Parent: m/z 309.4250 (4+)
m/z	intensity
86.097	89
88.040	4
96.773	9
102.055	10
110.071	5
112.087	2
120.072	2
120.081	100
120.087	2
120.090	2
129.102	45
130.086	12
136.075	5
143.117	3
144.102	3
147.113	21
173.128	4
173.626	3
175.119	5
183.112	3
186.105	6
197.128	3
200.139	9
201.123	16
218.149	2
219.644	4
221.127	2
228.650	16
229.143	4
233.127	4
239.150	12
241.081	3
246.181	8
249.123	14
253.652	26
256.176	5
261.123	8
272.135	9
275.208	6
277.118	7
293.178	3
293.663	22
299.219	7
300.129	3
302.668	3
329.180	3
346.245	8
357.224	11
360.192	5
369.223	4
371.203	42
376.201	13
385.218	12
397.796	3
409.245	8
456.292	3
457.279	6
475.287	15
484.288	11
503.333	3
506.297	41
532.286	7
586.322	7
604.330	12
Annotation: 147.11 -> y1, 275.21 -> y2, 346.25 -> y3, 173.63 -> y3 2+, 475.29 -> y4, 604.33 -> y5, 302.67 -> y5 2+, 376.20 -> y6 2+, 256.18 -> b2, 371.20 -> b3, 186.11 -> b3 2+, 484.29 -> b4, 129.10 -> y1-H2O, 130.09 -> y1-NH3, 457.28 -> y4-H2O, 229.14 -> y4-H2O 2+, 586.32 -> y5-H2O, 293.66 -> y5-H2O 2+, 239.15 -> b2-NH3, 120.08 -> b2-NH3 2+, 456.29 -> a4, 200.14 -> int AK, 249.12 -> int FE-CO, 272.14 -> int RD, 277.12 -> int FE, 329.18 -> int EAK, 385.22 -> int RDL, 532.29 -> int RDLF, 86.10 -> immonium L/I, 88.04 -> immonium D, 102.06 -> immonium E, 112.09 -> immonium R-NH3
Match: VRDLFEEAKK
Conf.: 0.99
Modifications: none
Molecular formula: C55H91N15O17
Error: -0.7 ppm
Bonds covered: 8 of 9
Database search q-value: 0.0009

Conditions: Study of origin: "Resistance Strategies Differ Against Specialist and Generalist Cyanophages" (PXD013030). Sample details: organism: Synechococcus; treatment: cyanophage infection. Digestion: trypsin. Spectra from Q Exactive, fragmentation method HCD.